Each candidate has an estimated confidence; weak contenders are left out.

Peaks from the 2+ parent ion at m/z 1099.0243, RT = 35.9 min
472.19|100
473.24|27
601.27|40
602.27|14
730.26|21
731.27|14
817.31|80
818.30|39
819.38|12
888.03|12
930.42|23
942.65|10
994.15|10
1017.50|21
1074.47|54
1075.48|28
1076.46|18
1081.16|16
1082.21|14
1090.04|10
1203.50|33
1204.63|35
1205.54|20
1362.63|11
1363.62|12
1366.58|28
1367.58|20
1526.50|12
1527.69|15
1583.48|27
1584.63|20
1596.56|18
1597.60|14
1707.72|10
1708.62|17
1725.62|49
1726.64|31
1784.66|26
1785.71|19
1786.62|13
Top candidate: LSLVSNGC[+57.0215]YEGSLSEEPSIR (confidence 99%)
Calculated monoisotopic mass: 2196.0369 Da | Explained intensity: 82% | Backbone bonds with an ion: 13 of 19 | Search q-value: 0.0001 | Protein: NMDA receptor synaptonuclear signaling and neuronal migration factor (NSMF, Q6X4W1) | Position in protein: 71-90 | Protein's organism: Homo sapiens | Neutral mass: 2196.034 Da
Ions assigned:
ion	m/z
y4	472.19
y7	817.31
y10	1074.47
b16	1725.62
y5	601.27
y7 13C	818.30
y11	1203.50
b16 13C	1726.64
y12	1366.58
y10 13C	1075.48
y4 13C	473.24
y14	1583.48
y16	1784.66
y8	930.42
y6	730.26
y9	1017.50
y12 13C	1367.58
y14 13C	1584.63
y16 13C	1785.71
b15	1596.56
b16-NH3	1708.62
b15 13C	1597.60
y5 13C	602.27
y13	1526.50
b13-NH3	1363.62
b13-H2O	1362.63
b16-H2O	1707.72
precursor-H2O++	1090.04
y17++	942.65

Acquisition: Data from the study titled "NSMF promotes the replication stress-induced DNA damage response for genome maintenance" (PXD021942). Species of origin: Homo sapiens. Recorded for this sample: strain: HEK293T; material: cell lysate; extract: FLAG-M2 immunoprecipitation, in-gel digest. The peptides result from digestion with trypsin. Which instrument and fragmentation? Orbitrap Fusion Lumos and CID. Fragment m/z values are accurate only to about 0.5.